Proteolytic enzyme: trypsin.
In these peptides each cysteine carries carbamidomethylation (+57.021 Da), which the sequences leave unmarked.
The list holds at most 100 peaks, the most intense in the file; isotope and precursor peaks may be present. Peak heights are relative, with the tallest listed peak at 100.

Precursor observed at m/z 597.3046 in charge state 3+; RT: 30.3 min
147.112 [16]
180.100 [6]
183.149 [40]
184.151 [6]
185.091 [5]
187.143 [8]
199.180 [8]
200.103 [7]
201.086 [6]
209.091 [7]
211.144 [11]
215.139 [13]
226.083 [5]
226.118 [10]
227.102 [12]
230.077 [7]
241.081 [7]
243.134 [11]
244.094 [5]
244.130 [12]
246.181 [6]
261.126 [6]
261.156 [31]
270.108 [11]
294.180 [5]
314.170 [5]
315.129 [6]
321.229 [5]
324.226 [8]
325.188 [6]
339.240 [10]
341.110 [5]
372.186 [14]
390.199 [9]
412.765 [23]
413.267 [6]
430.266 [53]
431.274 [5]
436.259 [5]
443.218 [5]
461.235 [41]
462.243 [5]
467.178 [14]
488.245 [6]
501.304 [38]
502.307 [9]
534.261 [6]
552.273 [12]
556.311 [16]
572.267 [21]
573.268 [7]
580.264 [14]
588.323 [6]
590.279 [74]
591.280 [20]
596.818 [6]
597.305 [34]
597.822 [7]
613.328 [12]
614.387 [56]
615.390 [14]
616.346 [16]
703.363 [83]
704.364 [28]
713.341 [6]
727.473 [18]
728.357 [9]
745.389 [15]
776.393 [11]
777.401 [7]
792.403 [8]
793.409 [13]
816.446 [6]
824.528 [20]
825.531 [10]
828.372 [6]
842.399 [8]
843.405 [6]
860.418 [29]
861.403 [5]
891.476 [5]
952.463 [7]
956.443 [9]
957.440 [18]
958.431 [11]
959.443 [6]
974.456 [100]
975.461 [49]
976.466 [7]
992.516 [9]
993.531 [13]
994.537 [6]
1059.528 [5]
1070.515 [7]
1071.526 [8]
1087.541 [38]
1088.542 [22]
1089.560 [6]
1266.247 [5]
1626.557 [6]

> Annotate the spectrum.
y1	147.112
int PI-CO	183.149
int PI-CO iso1	184.151
int EA	201.086
int PI	211.144
int IE-CO	215.139
int EN-H2O	226.083
int DN	230.077
int IE	243.134
int EN	244.094
y2-NH3	244.130
y2	261.156
int IEA	314.170
int AEN	315.129
b3-H2O	321.229
int PIN	325.188
b3	339.240
y3-H2O	372.186
y3	390.199
b4-NH3	436.259
y4	461.235
y5-H2O	572.267
y5-H2O iso1	573.268
y5	590.279
y5 iso1	591.280
p^3	597.305
b5	616.346
y6	703.363
y6 iso1	704.364
b6-NH3	728.357
b6	745.389
y7	816.446
b7-H2O	842.399
b7-H2O iso1	843.405
b7	860.418
b8-H2O	956.443
b8-NH3	957.440
b8	974.456
b8 iso1	975.461
b8 iso2	976.466
b9-NH3	1070.515
b9-NH3 iso1	1071.526
b9	1087.541
b9 iso1	1088.542

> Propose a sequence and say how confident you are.
KPINYEDNIIEAENK
Est. probability: 99%

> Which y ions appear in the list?
y1, y2, y3, y4, y5, y6 and y7.

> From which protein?
Ribosomal lysine N-methyltransferase 2 (RKM2, Q03942), residues 84 to 98.

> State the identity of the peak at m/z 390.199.
m/z 390.199 is identified as y3, representing the last 3 residues (ENK), charge 1+.